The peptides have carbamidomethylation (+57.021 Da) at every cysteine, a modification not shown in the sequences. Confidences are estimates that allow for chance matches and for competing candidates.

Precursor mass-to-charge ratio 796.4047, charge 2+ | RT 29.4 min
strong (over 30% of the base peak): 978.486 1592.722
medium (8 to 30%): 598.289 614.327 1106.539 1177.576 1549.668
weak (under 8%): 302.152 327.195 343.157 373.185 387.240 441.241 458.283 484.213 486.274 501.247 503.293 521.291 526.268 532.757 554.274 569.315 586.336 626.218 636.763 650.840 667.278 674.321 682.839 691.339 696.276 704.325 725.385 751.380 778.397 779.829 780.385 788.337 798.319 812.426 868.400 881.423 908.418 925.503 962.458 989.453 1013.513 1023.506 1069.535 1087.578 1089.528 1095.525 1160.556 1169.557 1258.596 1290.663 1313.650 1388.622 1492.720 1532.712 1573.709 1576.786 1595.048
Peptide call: LGMLAQPTLNGDAYK [secure]
Elemental formula: C70H114N18O22S
Calculated monoisotopic mass: 1590.8076 Da
Mass error: -8.0 ppm
Intensity explained: 35%
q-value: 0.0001
Protein match: FAD/NAD(P)-binding domain-containing protein (PDIGIT_LOCUS12401, A0A9W4UP32)
Position in protein: 389-403
Specificity: one end was not made by the enzyme
Fragment annotation:
- b3, 302.152
- internal-GMLA, 373.185
- b5, 486.274
- a6, 586.336
- b6, 614.327
- y7, 780.385
- b8, 812.426
- y8, 881.423
- b9, 925.503
- y9, 978.486
- y10-NH3, 1089.528
- y10, 1106.539
- y11-NH3, 1160.556
- y11, 1177.576
- y12, 1290.663

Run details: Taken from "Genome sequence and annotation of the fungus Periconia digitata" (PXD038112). The sample originates from Periconia digitata. Protein digestion was performed with trypsin. The measurements were made on timsTOF Pro.